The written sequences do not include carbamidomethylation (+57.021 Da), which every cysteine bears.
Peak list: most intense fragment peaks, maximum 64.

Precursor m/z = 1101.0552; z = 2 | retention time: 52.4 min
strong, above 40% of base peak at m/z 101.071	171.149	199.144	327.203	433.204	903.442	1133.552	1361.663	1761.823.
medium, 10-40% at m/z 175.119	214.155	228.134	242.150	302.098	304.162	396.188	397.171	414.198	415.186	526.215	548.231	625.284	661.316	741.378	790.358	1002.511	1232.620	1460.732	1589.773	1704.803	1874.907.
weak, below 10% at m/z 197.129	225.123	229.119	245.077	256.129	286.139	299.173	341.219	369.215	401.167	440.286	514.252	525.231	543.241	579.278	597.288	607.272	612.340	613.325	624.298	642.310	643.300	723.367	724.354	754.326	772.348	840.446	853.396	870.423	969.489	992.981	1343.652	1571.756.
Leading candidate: VVQLGDEVEVMVLEIDEER
ID confidence: 0.99
Other contenders: none
Formula: C94H157N23O35S; Precursor error: +1.1 ppm; Share of listed intensity explained: 86%; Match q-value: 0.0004; Precursor neutral mass: 2200.096 Da; Order taken from the database: none
Assigned peaks: imm Q = 101.071; a2 = 171.149; y1 = 175.119; b2 = 199.144; QL-CO internal = 214.155; VQ internal = 228.134; EV internal = 229.119; QL internal = 242.150; DE internal = 245.077; LGD internal = 286.139; QLG internal = 299.173; GDE internal = 302.098; y2 = 304.162; b3 = 327.203; VQL internal = 341.219; GDEV internal = 401.167; QLGD internal = 414.198; LGDE internal = 415.186; y3 = 433.204; b4 = 440.286; y4 = 548.231; b6 = 612.340; y5-H2O = 643.300; y5 = 661.316; b7-H2O = 723.367; b7-NH3 = 724.354; b7 = 741.378; y6-H2O = 772.348; y6 = 790.358; b8 = 840.446; y7 = 903.442; b9 = 969.489; y17-H2O²⁺ = 992.981; y8 = 1002.511; y9 = 1133.552; y10 = 1232.620; y11-H2O = 1343.652; y11 = 1361.663; y12 = 1460.732; y13-H2O = 1571.756; y13 = 1589.773; y14 = 1704.803; y15 = 1761.823; y16 = 1874.907

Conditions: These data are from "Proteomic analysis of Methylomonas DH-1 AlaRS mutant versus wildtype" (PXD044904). The sample analysed here came from Methylomonas sp. Cell lysate proteins (100 µg) in TEAB reduced with DTT, alkylated with IAA, trypsin-digested, desalted on Oasis HLB; nanoLC on PepMap C18 50 cm, 130 min gradient; Q Exactive Plus positive mode, data-dependent top 12. The protein sample was treated with trypsin for digestion. Instrument used: Q Exactive Plus. Fragmentation used: HCD.